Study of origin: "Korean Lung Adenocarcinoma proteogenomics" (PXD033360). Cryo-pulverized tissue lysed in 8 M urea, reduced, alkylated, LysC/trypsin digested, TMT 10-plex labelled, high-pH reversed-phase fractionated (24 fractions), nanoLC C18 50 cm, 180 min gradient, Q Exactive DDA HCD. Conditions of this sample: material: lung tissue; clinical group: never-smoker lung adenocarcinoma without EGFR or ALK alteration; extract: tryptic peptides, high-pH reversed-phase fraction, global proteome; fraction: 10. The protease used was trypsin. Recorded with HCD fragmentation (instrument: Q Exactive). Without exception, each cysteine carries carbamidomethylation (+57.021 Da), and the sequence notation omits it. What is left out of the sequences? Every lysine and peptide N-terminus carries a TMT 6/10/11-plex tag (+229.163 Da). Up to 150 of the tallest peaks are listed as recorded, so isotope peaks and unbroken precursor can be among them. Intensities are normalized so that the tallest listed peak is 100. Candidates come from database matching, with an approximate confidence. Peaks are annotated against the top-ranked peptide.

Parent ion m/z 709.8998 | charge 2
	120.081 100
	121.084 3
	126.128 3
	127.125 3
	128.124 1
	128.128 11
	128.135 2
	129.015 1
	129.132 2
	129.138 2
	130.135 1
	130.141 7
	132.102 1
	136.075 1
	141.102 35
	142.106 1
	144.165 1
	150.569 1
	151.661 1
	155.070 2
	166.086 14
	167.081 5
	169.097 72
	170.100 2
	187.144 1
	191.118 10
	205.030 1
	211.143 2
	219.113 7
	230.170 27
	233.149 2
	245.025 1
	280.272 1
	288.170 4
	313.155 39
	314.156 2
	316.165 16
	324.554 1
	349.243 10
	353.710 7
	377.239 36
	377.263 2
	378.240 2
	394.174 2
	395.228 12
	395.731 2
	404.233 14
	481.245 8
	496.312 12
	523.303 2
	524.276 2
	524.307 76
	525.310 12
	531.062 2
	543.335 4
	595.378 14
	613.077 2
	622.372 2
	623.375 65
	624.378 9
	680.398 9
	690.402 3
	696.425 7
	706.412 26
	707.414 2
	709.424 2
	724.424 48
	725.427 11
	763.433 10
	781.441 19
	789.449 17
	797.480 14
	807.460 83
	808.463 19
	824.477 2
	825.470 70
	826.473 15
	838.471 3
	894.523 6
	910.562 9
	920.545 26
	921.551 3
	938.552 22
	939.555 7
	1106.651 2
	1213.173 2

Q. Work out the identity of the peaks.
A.
166.09 → y1
313.16 → y2
481.25 → y4
377.24 → b1
524.31 → b2
623.38 → b3
724.42 → b4
825.47 → b5
938.55 → b6
1106.65 → b8
706.41 → b4-H2O
807.46 → b5-H2O
920.55 → b6-H2O
349.24 → a1
496.31 → a2
595.38 → a3
696.43 → a4
797.48 → a5
910.56 → a6
141.10 → internal PA-CO
169.10 → internal PA
191.12 → internal AF-CO
211.14 → internal LP
219.11 → internal AF
316.17 → internal PAF
120.08 → imm F
230.17 → cleaved tag
126.13 → reporter
127.13 → reporter
128.12 → reporter
128.13 → reporter
128.14 → reporter
129.13 → reporter
129.14 → reporter
130.14 → reporter
130.14 → reporter
121.08 → imm F isotope
142.11 → internal PA-CO isotope
170.10 → internal PA isotope
314.16 → y2 isotope
378.24 → b1 isotope
525.31 → b2 isotope
624.38 → b3 isotope
707.41 → b4-H2O isotope
725.43 → b4 isotope
808.46 → b5-H2O isotope
826.47 → b5 isotope
921.55 → b6-H2O isotope
939.56 → b6 isotope

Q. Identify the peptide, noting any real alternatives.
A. FFVTTLPAFF - near certain

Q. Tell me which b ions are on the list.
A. b1, b2, b3, b4, b5, b6 and b8.

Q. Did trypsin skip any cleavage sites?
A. Missed cleavages: none.